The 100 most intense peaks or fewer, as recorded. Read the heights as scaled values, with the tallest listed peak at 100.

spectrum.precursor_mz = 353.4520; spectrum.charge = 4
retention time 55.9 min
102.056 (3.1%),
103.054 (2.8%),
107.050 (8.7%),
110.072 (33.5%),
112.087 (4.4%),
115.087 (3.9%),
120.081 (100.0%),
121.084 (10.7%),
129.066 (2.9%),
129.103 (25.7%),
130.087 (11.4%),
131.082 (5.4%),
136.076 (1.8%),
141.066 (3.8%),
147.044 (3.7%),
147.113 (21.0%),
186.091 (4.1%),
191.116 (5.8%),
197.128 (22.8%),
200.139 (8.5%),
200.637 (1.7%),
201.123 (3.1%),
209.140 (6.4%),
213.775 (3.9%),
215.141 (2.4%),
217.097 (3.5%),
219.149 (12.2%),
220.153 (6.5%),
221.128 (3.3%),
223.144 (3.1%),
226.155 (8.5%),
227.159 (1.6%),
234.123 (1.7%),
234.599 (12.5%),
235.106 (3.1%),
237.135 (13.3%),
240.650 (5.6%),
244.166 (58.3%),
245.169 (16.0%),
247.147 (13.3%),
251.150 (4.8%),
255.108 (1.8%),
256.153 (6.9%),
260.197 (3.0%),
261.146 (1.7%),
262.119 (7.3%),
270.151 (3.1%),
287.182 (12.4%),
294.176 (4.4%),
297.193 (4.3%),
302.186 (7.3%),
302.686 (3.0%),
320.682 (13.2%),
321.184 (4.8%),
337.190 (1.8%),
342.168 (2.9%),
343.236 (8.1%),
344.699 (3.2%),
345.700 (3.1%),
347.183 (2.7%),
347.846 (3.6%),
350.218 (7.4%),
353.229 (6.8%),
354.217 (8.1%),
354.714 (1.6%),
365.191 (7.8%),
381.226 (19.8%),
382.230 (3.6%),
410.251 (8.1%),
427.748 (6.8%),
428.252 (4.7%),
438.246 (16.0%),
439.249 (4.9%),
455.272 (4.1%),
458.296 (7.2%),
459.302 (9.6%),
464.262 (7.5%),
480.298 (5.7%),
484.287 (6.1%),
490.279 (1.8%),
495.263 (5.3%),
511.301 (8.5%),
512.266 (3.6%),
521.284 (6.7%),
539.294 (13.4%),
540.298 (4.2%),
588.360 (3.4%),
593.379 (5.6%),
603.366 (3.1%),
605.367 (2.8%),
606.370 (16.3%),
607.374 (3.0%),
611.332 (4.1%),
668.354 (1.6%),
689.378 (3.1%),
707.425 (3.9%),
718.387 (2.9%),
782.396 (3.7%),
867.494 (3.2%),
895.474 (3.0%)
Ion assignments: 147.113 y1; 244.166 y2; 343.236 y3; 480.298 y4; 240.650 y4^2; 593.379 y5; 297.193 y5^2; 707.425 y6; 427.748 y7^2; 129.103 y1-18; 130.087 y1-17; 226.155 y2-18; 381.226 b3-18; 191.116 b3-18^2; 438.246 b4-18; 539.294 b5-18; 270.151 b5-18^2; 102.056 a1; 215.141 a2; 197.128 internal VP; 209.140 internal HV-28; 234.123 internal FN-28; 237.135 internal HV; 251.150 internal IH; 262.119 internal FN; 350.218 internal IHV; 365.191 internal NIH; 464.262 internal NIHV; 512.266 internal FNIH; 110.072 immonium H; 112.087 immonium R-17; 120.081 immonium F; 121.084 immonium F isotope; 227.159 y2-18 isotope; 245.169 y2 isotope; 382.230 b3-18 isotope; 428.252 y7^2 isotope; 439.249 b4-18 isotope; 540.298 b5-18 isotope
Possible identities:
* ELRGTFNIHVPK: 0.99
PTMs: none
Formula: C64H103N19O17
Backbone bonds with an ion: 7 of 11
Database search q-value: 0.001
Protein's organism: Mus musculus
Precursor neutral mass: 1409.779 Da
Stretches of unproven order: E1-T5

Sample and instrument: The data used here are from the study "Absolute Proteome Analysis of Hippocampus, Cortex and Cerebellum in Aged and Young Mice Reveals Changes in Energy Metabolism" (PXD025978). Organism: Mus musculus. Sample conditions: strain: C57BL/10J; extract: SDS lysate, MED FASP LysC and trypsin digest. Protease: trypsin. The instrument in this experiment was Q Exactive HF; ions were fragmented by HCD.